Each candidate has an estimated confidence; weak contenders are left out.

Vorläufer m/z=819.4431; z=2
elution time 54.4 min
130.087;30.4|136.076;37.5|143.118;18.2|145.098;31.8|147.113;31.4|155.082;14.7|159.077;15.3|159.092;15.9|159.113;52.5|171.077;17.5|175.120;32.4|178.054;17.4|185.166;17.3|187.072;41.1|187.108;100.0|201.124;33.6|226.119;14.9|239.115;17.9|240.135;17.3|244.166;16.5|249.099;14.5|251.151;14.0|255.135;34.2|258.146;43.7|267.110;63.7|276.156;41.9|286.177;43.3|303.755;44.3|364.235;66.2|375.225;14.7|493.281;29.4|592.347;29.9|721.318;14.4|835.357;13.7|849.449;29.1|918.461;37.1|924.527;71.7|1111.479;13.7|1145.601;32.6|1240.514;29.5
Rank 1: LLHEVQELTAEVEK
Confidence in the match: very strong, 99%
Alternatives: none close
Modifications: none
Monoisotopic mass: 1636.8672 Da
Explained intensity: 28%
Bonds covered: 7 of 13
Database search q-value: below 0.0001
Fragment annotation:
147.113  y1+
276.156  y2+
375.225  y3+
1145.601  y10+
364.235  b3+
493.281  b4+
592.347  b5+
849.449  b7+
130.087  y1-NH3+
258.146  y2-H2O+
Probable second peptide in the scan: SVVIEEFNGSDWEK (2+, m/z 819.89): b2+ 187.108, b3+ 286.177, y6+ 721.318, y7+ 835.357, b8+ 918.461, y9+ 1111.479, y10+ 1240.514

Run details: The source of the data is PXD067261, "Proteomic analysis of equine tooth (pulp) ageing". This one is from Equus caballus. Label-free proteomics of horse cheek tooth dental pulp to characterise protein changes with ageing and dental disease. Teeth came from mature adult, old healthy and diseased (apical infection) horses, with old healthy teeth as age-matched controls for disease. The sample: material: dental pulp of cheek tooth; extract: guanidine hydrochloride extract. Enzymatic digestion was performed using trypsin. The measurements were made on Q Exactive HF.